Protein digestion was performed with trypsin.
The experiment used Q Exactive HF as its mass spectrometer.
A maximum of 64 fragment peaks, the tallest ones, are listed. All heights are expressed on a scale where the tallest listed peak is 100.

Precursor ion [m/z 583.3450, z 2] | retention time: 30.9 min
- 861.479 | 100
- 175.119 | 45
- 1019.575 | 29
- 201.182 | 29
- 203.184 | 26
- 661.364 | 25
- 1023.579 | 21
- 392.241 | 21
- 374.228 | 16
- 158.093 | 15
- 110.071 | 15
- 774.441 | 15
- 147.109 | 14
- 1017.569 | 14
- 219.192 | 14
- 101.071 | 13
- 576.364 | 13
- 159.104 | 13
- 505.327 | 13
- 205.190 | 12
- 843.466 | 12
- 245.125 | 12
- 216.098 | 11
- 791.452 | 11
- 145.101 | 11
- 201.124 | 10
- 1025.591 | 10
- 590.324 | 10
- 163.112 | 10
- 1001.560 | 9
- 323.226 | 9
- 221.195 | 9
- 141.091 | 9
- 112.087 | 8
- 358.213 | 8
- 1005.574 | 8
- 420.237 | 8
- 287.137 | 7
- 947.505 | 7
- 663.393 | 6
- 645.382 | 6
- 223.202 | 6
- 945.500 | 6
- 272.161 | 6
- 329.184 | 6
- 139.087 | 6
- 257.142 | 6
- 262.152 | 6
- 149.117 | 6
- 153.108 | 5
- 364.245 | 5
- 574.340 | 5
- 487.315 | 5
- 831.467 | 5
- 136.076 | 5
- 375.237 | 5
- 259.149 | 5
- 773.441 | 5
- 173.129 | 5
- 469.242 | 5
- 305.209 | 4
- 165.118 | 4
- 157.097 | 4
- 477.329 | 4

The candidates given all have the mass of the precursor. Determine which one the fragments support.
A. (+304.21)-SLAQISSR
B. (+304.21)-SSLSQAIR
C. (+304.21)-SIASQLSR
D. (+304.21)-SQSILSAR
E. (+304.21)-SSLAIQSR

Choice C ((+304.21)-SIASQLSR). Match counts for b and y ions: 8 for A, 4 for B, 11 for C, 3 for D and 6 for E.

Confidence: very high
What each peak is: 101.071 immonium Q, 112.087 immonium R-NH3, 158.093 y1-NH3, 175.119 y1, 245.125 y2-NH3, 262.152 y2, 272.161 internal IAS, 287.137 internal ASQ, 305.209 tag ion, 329.184 internal SQL, 358.213 y3-NH3, 364.245 a1, 375.237 y3, 392.241 b1, 477.329 a2, 487.315 b2-H2O, 505.327 b2, 574.340 p-H2O++, 576.364 b3, 590.324 y5, 645.382 b4-H2O, 661.364 y6, 663.393 b4, 773.441 b5-H2O, 774.441 y7, 791.452 b5